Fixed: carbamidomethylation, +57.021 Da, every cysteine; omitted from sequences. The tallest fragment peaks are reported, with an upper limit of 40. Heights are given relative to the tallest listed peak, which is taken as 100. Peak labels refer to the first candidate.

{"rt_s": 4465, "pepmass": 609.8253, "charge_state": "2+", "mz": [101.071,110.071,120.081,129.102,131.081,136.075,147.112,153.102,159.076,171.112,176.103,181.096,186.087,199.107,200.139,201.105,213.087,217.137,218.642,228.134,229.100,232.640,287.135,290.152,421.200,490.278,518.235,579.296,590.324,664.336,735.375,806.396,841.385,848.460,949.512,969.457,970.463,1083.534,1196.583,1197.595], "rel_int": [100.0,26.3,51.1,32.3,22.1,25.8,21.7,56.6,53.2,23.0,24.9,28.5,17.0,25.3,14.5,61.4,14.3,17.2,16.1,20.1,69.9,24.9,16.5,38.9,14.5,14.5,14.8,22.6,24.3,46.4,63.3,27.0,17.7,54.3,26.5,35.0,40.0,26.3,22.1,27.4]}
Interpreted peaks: 735.375 is y7, 848.460 is y8, 120.081 is immonium F, 664.336 is y6, 949.512 is y9, 490.278 is y4
Peptide: ATPTLASSPAFR
Estimated probability: 90%
Mods: none | Elemental formula: C54H87N15O17 | Precursor mass error: -3.6 ppm | Intensity explained: 20% | Cleavages seen: 5 of 11 | Precursor neutral mass: 1217.636 Da | Residues whose order the peaks leave open: A1-P3, P9-R12

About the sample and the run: The origin of the sample is Sus scrofa domesticus. Digest: trypsin. Mass spectrometer Q Exactive HF, fragmentation HCD.